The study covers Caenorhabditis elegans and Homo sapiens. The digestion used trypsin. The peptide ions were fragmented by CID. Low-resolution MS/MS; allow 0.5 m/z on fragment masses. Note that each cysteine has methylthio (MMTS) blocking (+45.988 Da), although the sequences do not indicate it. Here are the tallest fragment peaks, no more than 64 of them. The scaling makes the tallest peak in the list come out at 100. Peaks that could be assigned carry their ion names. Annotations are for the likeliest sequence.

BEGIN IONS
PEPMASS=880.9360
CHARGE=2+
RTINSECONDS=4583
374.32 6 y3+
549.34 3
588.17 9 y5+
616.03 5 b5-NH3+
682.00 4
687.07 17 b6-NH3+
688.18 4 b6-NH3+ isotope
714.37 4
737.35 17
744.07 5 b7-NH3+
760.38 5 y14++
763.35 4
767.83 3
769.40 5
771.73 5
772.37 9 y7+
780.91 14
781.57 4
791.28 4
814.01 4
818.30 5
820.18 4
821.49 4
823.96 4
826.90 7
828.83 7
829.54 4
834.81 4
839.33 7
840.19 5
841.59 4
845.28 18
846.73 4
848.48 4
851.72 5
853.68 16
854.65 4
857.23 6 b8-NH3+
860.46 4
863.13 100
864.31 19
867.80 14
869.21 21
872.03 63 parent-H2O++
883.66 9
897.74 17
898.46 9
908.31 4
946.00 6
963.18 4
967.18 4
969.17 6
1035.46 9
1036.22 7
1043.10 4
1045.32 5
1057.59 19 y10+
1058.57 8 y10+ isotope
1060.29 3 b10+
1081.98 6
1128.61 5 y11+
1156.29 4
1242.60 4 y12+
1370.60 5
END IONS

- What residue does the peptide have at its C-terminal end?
  Lysine, symbol K.

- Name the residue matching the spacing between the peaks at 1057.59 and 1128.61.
  For a gap of 71.02, the match is alanine (A), with residue mass 71.04.

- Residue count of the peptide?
  It has 16 residues.

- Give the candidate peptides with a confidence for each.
  QLCQNAGLDALDVLNK
Match confidence: 0.99
Not ruled out: none in contention

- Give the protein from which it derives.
  T-complex protein 1 subunit eta (cct-7, Q9TZS5, Caenorhabditis elegans), residues 446 to 461.